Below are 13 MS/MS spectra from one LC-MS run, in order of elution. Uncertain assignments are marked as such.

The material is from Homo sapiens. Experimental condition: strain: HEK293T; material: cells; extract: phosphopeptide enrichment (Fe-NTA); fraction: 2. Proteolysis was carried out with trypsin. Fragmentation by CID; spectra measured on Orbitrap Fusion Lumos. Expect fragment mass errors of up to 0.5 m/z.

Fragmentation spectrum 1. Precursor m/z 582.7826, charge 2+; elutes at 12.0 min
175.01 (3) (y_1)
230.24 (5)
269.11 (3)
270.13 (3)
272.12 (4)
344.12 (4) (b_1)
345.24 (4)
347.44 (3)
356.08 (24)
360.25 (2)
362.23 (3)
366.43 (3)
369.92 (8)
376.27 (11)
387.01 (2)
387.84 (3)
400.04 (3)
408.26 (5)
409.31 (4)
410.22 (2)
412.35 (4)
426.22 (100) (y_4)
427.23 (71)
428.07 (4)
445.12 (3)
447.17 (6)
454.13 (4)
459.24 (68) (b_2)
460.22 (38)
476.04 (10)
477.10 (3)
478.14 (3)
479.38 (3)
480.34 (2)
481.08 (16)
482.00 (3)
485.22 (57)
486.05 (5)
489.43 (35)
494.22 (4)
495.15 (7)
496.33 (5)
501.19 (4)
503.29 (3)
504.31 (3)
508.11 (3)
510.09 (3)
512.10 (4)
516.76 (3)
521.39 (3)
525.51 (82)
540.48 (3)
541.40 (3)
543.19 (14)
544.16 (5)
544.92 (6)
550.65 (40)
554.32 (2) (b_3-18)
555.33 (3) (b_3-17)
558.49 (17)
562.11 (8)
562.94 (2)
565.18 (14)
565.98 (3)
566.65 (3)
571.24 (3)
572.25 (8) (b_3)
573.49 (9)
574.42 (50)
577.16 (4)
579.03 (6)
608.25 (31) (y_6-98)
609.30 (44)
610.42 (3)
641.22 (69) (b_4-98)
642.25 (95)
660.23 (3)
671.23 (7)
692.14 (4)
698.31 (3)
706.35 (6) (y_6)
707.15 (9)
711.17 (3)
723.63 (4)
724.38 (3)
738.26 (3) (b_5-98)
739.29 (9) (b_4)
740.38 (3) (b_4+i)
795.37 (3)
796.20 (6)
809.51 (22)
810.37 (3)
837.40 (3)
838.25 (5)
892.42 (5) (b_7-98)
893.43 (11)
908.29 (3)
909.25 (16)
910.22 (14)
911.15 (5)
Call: [TMT6plex]-NDIS[Phospho]PPGR
Confidence: 75%

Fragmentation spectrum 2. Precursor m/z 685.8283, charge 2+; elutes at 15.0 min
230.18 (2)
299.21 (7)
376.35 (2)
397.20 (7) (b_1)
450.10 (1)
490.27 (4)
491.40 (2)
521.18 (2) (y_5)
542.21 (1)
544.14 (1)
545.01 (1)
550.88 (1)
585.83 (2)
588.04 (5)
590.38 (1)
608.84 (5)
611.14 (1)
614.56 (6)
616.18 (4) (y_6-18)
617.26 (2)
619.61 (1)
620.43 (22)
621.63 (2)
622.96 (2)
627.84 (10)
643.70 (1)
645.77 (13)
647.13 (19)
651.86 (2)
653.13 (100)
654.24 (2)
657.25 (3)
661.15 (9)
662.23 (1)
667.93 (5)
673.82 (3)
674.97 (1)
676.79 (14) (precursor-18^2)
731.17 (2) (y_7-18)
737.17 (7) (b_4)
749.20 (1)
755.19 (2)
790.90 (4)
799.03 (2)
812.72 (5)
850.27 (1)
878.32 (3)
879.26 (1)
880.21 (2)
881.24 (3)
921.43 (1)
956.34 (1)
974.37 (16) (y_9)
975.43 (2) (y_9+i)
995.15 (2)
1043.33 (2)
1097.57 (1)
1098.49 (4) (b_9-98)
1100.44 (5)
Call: [TMT6plex]-S[Phospho]PQDLASTSR
Confidence: 80%

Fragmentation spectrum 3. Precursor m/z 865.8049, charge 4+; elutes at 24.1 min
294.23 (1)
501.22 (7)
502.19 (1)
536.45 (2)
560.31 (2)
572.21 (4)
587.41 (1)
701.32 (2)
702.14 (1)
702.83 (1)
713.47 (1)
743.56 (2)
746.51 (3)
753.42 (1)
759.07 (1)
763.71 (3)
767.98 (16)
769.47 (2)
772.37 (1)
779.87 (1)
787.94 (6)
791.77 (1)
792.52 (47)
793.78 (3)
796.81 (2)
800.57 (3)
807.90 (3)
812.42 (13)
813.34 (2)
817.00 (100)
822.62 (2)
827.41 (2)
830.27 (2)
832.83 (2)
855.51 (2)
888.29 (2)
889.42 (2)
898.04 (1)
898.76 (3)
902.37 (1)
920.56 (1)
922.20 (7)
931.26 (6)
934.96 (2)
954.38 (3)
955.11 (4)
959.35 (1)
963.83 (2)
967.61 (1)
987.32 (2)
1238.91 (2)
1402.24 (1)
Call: not identified

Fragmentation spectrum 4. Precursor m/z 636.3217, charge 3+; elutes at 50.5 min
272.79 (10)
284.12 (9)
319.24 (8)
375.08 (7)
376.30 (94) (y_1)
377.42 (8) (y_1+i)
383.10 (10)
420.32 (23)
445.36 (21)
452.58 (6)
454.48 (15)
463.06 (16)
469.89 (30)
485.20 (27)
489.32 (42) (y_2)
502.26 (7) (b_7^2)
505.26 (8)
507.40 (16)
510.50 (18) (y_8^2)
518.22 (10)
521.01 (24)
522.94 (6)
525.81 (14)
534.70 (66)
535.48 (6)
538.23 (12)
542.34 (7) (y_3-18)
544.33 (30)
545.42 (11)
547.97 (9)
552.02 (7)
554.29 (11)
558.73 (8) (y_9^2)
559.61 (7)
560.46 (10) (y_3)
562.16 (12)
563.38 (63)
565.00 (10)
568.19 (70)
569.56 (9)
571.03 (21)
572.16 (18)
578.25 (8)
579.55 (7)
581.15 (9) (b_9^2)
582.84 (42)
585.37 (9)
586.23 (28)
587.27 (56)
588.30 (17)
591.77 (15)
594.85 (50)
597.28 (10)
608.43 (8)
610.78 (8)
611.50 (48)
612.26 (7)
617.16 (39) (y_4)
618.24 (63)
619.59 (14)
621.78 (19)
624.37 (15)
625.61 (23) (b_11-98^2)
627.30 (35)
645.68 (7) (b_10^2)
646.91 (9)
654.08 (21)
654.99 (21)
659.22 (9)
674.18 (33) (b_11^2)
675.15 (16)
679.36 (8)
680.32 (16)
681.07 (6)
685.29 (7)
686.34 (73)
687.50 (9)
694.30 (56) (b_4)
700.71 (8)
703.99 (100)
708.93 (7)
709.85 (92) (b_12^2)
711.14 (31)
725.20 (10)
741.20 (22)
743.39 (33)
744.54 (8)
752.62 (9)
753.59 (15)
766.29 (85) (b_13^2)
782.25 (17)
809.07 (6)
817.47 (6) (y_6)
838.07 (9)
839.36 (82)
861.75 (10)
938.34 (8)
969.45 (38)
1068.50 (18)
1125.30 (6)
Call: [TMT6plex]-AS[Phospho]PEPPDSAEGALK[TMT6plex]
Confidence: 85%
Modified residues: a TMT 6/10/11-plex tag on the N-terminus, phosphorylation on S2 and a TMT 6/10/11-plex tag on K14
Formula: C74[13C]8H134N17[15N]2O30P
Backbone bonds with an ion: 10 of 13

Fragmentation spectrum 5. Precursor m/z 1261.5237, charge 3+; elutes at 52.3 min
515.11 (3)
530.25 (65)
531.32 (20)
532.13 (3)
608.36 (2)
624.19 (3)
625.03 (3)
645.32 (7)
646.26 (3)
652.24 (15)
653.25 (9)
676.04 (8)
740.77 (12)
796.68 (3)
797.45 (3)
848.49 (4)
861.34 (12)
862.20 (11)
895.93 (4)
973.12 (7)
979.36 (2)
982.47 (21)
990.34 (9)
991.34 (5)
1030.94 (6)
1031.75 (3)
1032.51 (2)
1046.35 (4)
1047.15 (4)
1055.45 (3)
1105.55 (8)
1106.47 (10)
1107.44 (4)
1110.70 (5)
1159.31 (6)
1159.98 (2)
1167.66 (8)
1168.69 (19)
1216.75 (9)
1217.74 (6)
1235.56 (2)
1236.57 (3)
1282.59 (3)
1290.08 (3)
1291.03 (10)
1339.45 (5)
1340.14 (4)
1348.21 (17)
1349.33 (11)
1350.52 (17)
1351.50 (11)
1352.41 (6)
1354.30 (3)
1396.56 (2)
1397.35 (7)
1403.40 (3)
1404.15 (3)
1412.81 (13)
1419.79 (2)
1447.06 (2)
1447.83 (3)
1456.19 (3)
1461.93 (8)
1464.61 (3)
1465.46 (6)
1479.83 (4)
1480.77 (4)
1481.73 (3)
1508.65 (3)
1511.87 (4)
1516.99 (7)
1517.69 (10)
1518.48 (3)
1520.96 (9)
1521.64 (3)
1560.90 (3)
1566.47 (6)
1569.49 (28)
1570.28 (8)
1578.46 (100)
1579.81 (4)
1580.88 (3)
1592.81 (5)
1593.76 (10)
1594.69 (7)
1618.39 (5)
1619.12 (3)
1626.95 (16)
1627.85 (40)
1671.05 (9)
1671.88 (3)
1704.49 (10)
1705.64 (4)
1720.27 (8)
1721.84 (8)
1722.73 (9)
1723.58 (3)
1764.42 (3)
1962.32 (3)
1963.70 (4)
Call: unidentified

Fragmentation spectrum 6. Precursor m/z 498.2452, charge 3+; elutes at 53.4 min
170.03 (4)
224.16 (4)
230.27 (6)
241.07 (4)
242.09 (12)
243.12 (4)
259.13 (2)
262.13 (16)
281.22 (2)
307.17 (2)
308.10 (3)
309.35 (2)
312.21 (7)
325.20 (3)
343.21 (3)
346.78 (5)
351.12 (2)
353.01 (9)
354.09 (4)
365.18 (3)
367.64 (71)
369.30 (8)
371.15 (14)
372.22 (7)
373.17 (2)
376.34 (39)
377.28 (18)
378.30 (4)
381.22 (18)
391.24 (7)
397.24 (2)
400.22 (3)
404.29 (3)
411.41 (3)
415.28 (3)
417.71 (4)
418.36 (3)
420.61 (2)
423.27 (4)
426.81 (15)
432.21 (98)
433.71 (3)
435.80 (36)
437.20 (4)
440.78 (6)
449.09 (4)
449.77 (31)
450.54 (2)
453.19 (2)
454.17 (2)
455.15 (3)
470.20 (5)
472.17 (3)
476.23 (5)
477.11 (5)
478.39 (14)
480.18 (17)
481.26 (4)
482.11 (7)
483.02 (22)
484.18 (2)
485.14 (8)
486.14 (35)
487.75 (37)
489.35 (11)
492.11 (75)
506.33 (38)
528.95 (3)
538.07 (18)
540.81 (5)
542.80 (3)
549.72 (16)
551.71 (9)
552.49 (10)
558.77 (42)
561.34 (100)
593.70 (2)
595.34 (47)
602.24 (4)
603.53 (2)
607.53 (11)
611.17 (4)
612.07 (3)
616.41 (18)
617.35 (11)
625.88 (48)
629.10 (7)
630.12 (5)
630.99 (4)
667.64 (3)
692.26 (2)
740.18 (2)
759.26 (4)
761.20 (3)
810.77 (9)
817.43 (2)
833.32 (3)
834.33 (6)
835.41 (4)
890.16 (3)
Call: no reliable match

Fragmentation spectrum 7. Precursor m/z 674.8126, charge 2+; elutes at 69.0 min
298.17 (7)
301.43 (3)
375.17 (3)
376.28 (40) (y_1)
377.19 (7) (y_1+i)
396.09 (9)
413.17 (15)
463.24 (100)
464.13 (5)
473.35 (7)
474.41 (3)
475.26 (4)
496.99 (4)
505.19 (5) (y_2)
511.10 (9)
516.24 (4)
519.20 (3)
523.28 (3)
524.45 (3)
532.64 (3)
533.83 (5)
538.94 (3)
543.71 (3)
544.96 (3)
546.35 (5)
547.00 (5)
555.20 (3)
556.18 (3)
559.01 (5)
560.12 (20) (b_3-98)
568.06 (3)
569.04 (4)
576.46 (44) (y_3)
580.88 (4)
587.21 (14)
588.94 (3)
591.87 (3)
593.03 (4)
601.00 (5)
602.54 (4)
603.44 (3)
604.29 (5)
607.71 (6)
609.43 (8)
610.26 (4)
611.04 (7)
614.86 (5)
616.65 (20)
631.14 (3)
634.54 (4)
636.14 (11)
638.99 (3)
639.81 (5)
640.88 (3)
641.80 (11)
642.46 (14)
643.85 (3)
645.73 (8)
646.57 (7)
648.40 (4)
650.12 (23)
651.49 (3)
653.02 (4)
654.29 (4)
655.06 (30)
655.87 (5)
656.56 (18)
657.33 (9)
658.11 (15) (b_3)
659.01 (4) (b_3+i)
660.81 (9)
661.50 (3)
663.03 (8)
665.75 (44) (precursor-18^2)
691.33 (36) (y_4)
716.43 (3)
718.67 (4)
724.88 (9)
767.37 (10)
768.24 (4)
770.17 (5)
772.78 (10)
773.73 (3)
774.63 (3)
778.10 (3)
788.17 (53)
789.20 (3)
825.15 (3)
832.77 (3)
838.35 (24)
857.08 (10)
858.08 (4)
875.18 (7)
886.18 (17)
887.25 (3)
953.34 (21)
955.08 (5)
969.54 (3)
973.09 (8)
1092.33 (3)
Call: [TMT6plex]-S[Phospho]TC[Carbamidomethyl]DAEK[TMT6plex]
Confidence: 20%
Lower-ranked matches: [TMT6plex]-ST[Phospho]C[Carbamidomethyl]DAEK[TMT6plex] [5%]
Positional isomers that this scan does not fully resolve.

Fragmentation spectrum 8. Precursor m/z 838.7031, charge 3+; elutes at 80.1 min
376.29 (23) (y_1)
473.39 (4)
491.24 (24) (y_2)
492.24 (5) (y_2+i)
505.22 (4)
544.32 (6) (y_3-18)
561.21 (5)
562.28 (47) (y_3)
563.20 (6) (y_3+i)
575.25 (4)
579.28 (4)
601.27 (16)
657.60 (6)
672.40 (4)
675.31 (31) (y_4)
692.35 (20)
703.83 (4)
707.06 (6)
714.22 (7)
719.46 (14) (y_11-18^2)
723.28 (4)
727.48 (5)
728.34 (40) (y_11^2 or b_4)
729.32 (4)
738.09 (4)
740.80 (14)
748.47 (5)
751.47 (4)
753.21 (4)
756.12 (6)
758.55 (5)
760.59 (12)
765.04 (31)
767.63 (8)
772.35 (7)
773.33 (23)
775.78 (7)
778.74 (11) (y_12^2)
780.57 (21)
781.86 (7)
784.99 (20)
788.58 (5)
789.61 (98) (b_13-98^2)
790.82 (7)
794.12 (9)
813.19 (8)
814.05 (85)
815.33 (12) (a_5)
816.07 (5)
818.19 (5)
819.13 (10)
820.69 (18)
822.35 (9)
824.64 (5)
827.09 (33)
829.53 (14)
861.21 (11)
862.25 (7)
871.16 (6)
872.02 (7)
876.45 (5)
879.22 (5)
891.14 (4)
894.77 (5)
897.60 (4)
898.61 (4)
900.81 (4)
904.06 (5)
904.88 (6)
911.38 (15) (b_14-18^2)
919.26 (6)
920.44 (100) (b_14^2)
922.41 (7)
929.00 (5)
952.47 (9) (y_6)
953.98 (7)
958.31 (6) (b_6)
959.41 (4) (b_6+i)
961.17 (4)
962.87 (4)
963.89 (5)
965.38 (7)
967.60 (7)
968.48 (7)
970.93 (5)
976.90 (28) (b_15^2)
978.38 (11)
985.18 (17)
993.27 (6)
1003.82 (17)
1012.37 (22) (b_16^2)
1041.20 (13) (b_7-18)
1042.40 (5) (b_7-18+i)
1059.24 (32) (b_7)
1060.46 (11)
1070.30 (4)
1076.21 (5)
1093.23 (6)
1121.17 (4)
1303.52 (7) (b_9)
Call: [TMT6plex]-ES[Phospho]SDDDTPFDGSNYLADK[TMT6plex]
Confidence: 35%
Lower-ranked matches: [TMT6plex]-ESS[Phospho]DDDTPFDGSNYLADK[TMT6plex] [30%]; [TMT6plex]-ESSDDDT[Phospho]PFDGSNYLADK[TMT6plex] [30%]
Positional isomers that this scan does not fully resolve.
From protein: C-myc promoter-binding protein (DENND4A, Q7Z401)

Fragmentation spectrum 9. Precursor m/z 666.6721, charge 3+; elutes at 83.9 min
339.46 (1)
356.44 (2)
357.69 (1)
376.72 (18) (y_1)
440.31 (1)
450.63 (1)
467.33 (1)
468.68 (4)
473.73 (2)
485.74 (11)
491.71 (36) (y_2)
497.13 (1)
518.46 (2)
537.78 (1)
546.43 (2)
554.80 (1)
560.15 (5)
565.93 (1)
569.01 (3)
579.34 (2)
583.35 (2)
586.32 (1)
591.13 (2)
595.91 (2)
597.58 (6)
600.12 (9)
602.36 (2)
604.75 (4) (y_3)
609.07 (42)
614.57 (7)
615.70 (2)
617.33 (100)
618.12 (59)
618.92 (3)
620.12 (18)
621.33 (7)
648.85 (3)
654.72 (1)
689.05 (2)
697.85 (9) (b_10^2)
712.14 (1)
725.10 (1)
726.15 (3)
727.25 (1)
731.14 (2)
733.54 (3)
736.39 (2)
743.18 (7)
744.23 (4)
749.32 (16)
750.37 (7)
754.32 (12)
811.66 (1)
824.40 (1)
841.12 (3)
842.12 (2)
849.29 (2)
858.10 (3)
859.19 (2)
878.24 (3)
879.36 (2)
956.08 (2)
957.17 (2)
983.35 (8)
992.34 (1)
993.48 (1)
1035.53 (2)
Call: [TMT6plex]-T[Phospho]PEVIDATEEIDK[TMT6plex]
Confidence: 70%

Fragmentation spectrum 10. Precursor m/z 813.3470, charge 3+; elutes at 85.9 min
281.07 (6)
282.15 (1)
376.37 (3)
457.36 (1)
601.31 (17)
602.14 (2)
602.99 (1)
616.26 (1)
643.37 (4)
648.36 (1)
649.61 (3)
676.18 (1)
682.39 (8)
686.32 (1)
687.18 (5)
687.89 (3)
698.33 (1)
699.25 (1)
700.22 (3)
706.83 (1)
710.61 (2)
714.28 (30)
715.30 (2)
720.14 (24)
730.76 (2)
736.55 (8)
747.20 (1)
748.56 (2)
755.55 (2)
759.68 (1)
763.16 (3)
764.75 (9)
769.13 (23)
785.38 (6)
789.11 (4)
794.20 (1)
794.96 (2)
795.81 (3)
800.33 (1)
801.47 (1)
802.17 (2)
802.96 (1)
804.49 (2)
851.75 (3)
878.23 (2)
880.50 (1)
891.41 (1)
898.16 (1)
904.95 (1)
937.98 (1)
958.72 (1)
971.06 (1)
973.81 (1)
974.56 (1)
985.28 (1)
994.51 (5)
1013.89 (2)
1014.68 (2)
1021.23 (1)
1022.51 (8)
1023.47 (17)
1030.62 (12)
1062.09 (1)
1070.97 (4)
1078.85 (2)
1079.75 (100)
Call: no reliable match

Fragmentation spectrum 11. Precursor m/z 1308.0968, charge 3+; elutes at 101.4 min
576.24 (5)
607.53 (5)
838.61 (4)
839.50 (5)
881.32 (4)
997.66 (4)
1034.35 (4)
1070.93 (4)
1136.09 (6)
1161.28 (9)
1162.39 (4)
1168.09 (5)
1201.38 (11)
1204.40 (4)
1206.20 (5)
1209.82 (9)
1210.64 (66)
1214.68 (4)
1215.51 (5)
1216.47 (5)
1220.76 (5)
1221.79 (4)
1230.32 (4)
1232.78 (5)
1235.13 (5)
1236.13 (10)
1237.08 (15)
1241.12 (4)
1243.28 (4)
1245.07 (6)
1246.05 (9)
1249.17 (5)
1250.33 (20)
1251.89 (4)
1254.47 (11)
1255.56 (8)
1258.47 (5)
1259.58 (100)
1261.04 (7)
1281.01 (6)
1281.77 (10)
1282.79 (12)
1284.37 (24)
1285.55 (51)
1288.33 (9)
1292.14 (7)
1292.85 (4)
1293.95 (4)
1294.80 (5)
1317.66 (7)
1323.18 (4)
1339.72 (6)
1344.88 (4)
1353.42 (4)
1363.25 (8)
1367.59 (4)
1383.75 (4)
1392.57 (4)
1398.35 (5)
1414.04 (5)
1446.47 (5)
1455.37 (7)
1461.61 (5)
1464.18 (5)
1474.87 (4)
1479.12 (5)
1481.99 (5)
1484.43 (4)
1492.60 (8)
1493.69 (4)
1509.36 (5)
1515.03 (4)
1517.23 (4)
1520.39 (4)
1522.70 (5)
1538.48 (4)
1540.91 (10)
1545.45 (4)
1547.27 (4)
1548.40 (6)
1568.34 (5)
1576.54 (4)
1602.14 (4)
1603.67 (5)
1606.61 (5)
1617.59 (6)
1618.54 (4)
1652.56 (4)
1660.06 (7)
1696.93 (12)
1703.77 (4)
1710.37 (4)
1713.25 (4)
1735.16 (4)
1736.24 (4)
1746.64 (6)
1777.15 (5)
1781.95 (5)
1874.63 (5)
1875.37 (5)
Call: no confident match

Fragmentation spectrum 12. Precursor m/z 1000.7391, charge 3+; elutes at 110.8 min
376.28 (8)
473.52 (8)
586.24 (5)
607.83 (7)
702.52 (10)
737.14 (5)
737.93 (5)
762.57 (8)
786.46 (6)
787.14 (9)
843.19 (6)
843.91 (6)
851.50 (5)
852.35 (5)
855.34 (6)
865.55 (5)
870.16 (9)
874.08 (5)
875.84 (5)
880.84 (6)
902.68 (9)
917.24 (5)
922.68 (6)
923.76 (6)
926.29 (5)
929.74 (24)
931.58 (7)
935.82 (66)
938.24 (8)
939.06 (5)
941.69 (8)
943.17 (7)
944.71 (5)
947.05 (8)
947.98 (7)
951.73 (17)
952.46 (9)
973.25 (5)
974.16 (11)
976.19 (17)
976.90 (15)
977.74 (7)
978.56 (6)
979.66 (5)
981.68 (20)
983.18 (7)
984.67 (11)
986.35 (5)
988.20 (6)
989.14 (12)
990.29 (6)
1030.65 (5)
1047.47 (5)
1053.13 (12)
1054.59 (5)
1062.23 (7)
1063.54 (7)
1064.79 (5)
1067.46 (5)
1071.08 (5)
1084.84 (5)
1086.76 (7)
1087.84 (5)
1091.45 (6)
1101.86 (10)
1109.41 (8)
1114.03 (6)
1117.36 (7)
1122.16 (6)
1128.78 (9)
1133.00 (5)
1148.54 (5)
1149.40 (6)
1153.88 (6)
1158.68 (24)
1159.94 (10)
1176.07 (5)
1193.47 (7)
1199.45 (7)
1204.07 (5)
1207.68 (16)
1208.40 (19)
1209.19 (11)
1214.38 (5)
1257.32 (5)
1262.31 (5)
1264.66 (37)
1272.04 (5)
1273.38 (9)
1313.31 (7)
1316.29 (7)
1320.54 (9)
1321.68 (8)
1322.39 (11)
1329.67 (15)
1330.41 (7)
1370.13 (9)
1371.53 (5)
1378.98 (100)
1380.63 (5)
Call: not identified

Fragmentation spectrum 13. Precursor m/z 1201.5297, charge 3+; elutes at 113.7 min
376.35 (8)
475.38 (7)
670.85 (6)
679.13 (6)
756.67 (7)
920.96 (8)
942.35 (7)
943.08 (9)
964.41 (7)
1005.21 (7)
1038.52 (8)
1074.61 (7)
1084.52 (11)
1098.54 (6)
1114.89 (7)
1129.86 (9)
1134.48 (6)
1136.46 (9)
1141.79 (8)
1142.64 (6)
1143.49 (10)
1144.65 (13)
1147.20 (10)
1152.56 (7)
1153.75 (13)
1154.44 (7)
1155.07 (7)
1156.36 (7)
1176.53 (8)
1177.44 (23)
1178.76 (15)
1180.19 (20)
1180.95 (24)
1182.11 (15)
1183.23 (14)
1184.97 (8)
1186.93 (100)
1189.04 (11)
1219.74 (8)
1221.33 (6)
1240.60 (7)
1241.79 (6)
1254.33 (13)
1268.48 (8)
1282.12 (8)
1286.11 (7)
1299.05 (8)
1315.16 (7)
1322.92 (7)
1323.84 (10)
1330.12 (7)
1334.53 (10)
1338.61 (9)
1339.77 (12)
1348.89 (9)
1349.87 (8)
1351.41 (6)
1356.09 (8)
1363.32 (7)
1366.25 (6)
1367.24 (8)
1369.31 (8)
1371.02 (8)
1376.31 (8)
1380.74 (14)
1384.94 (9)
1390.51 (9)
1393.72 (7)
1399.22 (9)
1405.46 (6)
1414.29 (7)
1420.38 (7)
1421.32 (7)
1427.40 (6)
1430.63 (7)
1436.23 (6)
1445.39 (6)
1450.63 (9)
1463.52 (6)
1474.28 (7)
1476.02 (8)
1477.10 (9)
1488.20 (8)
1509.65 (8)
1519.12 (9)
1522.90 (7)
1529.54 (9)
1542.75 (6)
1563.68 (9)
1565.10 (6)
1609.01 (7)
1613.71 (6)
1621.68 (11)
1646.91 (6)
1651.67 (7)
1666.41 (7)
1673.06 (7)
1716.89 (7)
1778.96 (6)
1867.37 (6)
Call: no reliable match